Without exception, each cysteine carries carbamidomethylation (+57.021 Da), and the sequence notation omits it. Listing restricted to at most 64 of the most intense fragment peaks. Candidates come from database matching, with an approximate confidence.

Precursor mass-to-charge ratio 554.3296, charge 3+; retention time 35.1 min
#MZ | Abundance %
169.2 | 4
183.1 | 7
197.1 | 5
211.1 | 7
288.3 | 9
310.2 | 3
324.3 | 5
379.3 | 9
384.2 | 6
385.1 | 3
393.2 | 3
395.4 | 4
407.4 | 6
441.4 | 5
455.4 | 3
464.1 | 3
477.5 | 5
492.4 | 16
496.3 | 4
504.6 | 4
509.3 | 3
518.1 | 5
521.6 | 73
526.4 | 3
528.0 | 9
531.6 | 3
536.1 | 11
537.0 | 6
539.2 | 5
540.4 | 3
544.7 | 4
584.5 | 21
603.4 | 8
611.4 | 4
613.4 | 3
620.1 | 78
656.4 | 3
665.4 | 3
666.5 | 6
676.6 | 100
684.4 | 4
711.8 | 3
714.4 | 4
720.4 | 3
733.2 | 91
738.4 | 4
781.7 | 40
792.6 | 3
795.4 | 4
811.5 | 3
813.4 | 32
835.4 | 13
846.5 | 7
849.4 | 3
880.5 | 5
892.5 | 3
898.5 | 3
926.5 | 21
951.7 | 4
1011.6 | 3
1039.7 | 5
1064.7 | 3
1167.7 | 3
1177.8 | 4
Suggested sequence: VPLLALTADRPPELR, 0.99
PTMs: none | Molecular formula: C75H129N21O21 | Theoretical neutral mass: 1659.9672 Da | Precursor mass error: -0.1 ppm | Share of listed intensity explained: 61% | Bonds covered: 9 of 14 | Measured neutral mass: 1659.967 Da
Fragment assignments: 676.6 (y12 2+), 733.2 (y13 2+), 620.1 (y11 2+), 521.6 (y14 3+), 781.7 (y14 2+), 584.5 (y10 2+), 528.0 (y9 2+), 288.3 (y2), 477.5 (y8 2+), 197.1 (b2), 169.2 (a2), 496.3 (y4-H2O), 611.4 (y5), 310.2 (b3), 1167.7 (y10)

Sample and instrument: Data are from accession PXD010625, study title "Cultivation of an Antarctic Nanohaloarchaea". Conditions of this sample: run type: fraction series; organism: Candidatus Nanohaloarchaeum antarcticus with Halorubrum lacusprofundi (enrichment co-culture); material: cells (whole cell protein extract); extract: SDS-PAGE gel slice, in-gel trypsin digest; fraction: gel slice 95-175 kDa. Proteins were subjected to digestion with trypsin. The instrument was Orbitrap Fusion Lumos. MS2 resolution: low (0.5 m/z tolerance).